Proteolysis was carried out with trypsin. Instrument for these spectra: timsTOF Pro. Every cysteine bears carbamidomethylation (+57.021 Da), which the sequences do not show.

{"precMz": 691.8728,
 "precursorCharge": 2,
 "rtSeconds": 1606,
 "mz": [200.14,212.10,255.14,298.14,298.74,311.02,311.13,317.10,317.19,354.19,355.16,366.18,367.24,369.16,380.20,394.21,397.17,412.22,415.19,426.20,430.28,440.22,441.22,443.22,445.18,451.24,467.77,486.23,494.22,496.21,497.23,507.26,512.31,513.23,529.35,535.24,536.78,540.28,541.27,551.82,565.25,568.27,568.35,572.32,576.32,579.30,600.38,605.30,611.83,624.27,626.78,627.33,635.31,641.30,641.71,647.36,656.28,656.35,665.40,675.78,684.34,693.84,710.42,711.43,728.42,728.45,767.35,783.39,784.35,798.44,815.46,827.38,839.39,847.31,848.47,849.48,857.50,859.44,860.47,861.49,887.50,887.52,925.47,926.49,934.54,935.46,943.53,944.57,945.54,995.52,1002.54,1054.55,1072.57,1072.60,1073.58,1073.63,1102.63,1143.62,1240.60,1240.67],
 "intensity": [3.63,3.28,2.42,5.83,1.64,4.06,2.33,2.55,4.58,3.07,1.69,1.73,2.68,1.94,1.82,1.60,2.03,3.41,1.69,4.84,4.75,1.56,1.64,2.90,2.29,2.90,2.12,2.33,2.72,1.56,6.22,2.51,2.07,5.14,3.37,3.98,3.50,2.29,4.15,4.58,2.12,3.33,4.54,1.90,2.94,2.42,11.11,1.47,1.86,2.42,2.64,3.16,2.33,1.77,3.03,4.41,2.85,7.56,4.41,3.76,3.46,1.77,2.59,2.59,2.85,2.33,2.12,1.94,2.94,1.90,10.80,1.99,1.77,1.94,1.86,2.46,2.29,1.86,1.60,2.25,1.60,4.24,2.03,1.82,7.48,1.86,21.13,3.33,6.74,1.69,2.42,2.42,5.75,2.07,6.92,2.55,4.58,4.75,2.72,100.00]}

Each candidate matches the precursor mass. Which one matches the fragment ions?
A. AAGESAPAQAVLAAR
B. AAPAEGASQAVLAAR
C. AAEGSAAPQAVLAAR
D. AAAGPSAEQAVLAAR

AAPAEGASQAVLAAR, candidate B.

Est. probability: 0.99
What each peak is:
PAE internal: 298.14
y3: 317.19
PAEG internal: 355.16
a5: 412.22
PAEGA internal: 426.20
y4: 430.28
b5: 440.22
b6: 497.23
y5-NH3: 512.31
PAEGAS internal: 513.23
y5: 529.35
y11++: 536.78
a7: 540.28
b7: 568.27
y12++: 572.32
y6: 600.38
y13-H2O++: 611.83
y14-H2O++: 647.36
y14++: 656.35
y7: 728.45
y8-NH3: 798.44
y8: 815.46
y10-NH3: 926.49
b11-H2O: 935.46
y10: 943.53
y11-H2O: 1054.55
y11: 1072.57
y11 M+1: 1073.58
y12: 1143.62
y13: 1240.67